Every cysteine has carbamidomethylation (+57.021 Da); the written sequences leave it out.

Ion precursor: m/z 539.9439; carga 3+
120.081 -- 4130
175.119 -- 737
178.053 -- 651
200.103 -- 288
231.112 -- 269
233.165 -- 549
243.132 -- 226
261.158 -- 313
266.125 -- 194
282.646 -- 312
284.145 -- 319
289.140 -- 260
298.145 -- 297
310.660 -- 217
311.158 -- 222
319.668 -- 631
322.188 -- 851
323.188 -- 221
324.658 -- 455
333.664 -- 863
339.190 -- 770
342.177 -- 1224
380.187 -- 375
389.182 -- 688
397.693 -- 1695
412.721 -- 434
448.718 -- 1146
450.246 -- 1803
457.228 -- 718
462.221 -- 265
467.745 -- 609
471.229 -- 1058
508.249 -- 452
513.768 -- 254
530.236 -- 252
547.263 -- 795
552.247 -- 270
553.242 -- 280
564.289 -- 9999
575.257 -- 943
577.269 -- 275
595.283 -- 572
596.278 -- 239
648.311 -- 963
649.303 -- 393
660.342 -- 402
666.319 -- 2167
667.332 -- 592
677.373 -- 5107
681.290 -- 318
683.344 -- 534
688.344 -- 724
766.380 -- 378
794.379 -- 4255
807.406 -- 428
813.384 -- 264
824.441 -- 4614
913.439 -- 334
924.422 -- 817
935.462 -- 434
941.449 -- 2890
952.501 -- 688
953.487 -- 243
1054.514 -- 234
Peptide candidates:
  LEHQSAQFLNQFR (confident)
Modifications: none
Formula: C72H108N22O21
Share of listed intensity explained: 80%
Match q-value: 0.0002
Species: Schizosaccharomyces pombe
Measured neutral mass: 1616.810 Da
Stretches of unproven order: L1-E2, H3-Q4
Labelled peaks:
imm. F	120.08
y1	175.12
internal-AQ	200.10
internal-FL-CO	233.17
b2	243.13
internal-FL	261.16
internal-HQ	266.13
y4^2+	282.65
b5-H2O^2+	289.14
b5^2+	298.15
y2	322.19
b6-H2O^2+	324.66
b6^2+	333.66
y5^2+	339.19
b7-NH3^2+	389.18
b7^2+	397.69
y6^2+	412.72
y3	450.25
b8-H2O^2+	462.22
b8^2+	471.23
b4	508.25
y4-NH3	547.26
y4	564.29
b5-H2O	577.27
b5	595.28
b6-H2O	648.31
y5-NH3	660.34
b6	666.32
y5	677.37
y11^2+	688.34
a7	766.38
b7	794.38
y6	824.44
b8-NH3	924.42
b8	941.45
y7	952.50

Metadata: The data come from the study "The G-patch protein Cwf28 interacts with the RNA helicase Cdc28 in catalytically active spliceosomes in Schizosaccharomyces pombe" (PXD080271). The sample was prepared from Schizosaccharomyces pombe. Conditions of this sample: strain: h- cwf28-TAP::KanMX4; genotype: Cwf28 C-terminally TAP-tagged; material: tandem affinity purification eluate from cells; treatment: bait: Cwf28-TAP; medium: YE + 5S, 32 °C; extract: tandem affinity purification, tryptic digest. Digested with trypsin. Setup: LTQ Orbitrap Elite, HCD.